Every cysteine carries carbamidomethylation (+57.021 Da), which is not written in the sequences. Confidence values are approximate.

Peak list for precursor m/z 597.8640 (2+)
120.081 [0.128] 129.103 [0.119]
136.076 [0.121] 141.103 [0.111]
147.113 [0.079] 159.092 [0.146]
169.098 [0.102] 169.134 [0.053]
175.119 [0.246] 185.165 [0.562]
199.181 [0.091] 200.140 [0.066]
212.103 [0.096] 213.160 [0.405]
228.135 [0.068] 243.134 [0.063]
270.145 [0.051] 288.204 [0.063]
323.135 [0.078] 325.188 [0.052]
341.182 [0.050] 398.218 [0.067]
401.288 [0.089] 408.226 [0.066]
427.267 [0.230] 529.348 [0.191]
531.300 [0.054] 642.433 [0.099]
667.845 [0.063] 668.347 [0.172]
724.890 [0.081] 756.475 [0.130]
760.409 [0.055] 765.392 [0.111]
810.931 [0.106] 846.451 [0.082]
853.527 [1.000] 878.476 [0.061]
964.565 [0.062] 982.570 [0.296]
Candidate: VLEPNIQLIR
Estimated confidence: 99%
Modified residues: none
Molecular formula: C54H95N15O15
Calculated monoisotopic mass: 1193.7132 Da
Intensity explained: 64%
Backbone bonds with an ion: 8 of 9
Source protein: Zinc finger and BTB domain-containing protein 39 (ZBTB39, O15060)
Location: 351-360
Organism: Homo sapiens
Observed mass: 1193.713 Da
Marked peaks:
120.081 [0.128][n/a] 129.103 [0.119][n/a]
136.076 [0.121][n/a] 141.103 [0.111][n/a]
147.113 [0.079][n/a] 159.092 [0.146][n/a]
169.098 [0.102][n/a] 169.134 [0.053][n/a]
175.119 [0.246][y1+] 185.165 [0.562][a2+]
199.181 [0.091][n/a] 200.140 [0.066][internal NI-CO]
212.103 [0.096][internal PN] 213.160 [0.405][b2+]
228.135 [0.068][internal NI] 243.134 [0.063][internal LE]
270.145 [0.051][n/a] 288.204 [0.063][y2+]
323.135 [0.078][n/a] 325.188 [0.052][internal PNI]
341.182 [0.050][n/a] 398.218 [0.067][n/a]
401.288 [0.089][y3+] 408.226 [0.066][n/a]
427.267 [0.230][y7++] 529.348 [0.191][y4+]
531.300 [0.054][n/a] 642.433 [0.099][y5+]
667.845 [0.063][n/a] 668.347 [0.172][n/a]
724.890 [0.081][n/a] 756.475 [0.130][y6+]
760.409 [0.055][n/a] 765.392 [0.111][n/a]
810.931 [0.106][n/a] 846.451 [0.082][n/a]
853.527 [1.000][y7+] 878.476 [0.061][n/a]
964.565 [0.062][y8-H2O+] 982.570 [0.296][y8+]

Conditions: Species of origin: Homo sapiens. Experimental condition: run type: fraction series; strain: HEK293; material: cells; dose: 250 µg peptide; fraction: 05. Protein digestion was performed with trypsin. Fragmentation: HCD.